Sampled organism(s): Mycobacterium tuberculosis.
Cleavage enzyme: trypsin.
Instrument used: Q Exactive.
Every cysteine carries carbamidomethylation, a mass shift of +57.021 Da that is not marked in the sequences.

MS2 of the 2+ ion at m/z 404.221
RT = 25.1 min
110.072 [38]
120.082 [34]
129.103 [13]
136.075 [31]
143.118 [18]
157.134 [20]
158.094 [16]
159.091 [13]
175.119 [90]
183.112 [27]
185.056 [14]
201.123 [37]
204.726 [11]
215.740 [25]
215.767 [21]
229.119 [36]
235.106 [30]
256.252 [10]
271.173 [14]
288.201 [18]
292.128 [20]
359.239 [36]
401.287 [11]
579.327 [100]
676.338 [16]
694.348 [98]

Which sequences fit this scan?
LDGYALR (firm, 99%)

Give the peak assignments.
175.119 → y1
288.201 → y2
359.239 → y3
579.327 → y5
694.348 → y6
229.119 → b2
158.094 → y1-NH3
271.173 → y2-NH3
676.338 → y6-H2O
201.123 → a2
235.106 → internal-YA
292.128 → internal-GYA
136.075 → Y immonium